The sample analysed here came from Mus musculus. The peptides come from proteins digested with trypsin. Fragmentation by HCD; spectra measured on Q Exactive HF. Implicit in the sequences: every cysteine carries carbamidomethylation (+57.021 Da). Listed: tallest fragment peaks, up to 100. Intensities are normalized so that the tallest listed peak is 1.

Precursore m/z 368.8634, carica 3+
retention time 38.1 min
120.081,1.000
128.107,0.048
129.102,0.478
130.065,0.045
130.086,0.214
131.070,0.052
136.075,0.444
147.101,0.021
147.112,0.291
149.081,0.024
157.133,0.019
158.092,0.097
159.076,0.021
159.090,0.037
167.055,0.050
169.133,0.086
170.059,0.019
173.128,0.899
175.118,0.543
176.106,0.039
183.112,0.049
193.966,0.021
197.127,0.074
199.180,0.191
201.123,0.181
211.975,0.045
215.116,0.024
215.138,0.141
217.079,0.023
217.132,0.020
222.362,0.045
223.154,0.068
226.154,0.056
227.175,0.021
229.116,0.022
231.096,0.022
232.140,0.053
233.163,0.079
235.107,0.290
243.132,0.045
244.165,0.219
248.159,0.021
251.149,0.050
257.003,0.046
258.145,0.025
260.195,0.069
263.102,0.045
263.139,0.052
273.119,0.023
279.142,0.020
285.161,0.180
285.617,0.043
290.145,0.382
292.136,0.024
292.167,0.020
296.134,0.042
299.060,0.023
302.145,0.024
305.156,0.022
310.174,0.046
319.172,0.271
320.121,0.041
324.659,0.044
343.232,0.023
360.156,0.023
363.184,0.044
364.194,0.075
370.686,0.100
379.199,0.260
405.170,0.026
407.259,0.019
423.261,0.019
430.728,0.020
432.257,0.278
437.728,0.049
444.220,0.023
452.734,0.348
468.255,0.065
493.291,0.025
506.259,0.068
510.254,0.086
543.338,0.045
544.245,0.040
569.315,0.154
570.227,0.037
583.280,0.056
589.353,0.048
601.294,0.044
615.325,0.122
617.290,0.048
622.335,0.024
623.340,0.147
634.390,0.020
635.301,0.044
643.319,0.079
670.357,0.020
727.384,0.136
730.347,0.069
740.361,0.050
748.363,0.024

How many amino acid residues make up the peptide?
Length: 9 residues.

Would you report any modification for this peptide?
Negative.

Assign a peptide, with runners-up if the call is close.
SLFPVRDDR
Confidence: 0.95

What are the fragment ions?
immonium F: 120.081
y1-NH3: 158.092
a2: 173.128
y1: 175.118
b2-H2O: 183.112
b2: 201.123
y2-NH3: 273.119
y2: 290.145
precursor-NH3(3+): 363.184
y6-NH3(2+): 370.686
y6(2+): 379.199
y3: 405.170
y7-NH3(2+): 444.220
y7(2+): 452.734
internal PVRD: 468.255
y4-NH3: 544.245
internal PVRDD: 583.280
y5-NH3: 643.319
y6-NH3: 740.361

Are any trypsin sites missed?
Yes: after R6 (1 in all).